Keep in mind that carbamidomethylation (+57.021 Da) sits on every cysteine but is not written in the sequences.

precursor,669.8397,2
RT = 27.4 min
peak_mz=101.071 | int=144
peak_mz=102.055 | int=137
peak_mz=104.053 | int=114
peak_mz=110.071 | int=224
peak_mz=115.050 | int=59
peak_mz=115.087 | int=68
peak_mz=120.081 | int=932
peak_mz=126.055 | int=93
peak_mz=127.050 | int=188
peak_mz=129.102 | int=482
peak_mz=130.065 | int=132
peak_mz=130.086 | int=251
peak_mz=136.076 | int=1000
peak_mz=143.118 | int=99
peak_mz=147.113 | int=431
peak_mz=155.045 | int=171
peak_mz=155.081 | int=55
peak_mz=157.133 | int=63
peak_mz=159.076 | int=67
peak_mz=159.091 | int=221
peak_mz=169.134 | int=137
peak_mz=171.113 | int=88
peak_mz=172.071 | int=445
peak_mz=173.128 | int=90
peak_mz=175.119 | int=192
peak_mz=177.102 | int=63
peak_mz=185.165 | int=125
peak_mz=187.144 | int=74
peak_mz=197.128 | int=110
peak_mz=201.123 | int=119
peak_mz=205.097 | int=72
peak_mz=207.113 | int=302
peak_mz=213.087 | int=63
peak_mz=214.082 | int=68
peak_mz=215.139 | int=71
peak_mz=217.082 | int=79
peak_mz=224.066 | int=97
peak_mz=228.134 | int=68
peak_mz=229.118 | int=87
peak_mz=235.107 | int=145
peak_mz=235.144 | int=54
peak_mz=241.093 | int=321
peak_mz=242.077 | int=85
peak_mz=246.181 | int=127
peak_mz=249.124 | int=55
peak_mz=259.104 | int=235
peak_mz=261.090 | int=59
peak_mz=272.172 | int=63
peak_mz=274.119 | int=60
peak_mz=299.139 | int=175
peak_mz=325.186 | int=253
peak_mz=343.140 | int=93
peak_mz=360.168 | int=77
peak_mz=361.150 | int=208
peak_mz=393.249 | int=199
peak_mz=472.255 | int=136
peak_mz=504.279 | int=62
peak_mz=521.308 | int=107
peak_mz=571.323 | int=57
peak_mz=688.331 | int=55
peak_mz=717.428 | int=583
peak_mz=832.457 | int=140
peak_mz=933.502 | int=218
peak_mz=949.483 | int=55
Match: GNSFTDPVQFVK
Confidence: high
Elemental formula: C61H91N15O19 | Mass error: +2.4 ppm | Matched intensity: 49% | Backbone bonds with an ion: 9 of 11 | From protein: 2,3-bisphosphoglycerate-independent phosphoglycerate mutase (gpmI, A0AAW4MW07) | Location: 210-221 | Measured neutral mass: 1337.665 Da
Peak annotations:
120.08  F immonium
717.43  y6
129.10  y1-H2O
172.07  b2
147.11  y1
241.09  b3-H2O
325.19  internal-PVQ
130.09  y1-NH3
259.10  b3
933.50  y8
393.25  y3
155.05  b2-NH3
101.07  Q immonium
832.46  y7
472.26  internal-PVQF
246.18  y2
521.31  y4
242.08  b3-NH3
504.28  y4-NH3
571.32  internal-PVQFV

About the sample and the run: enzyme=trypsin. The peptide ions were fragmented by HCD; the mass spectrometer was Q Exactive.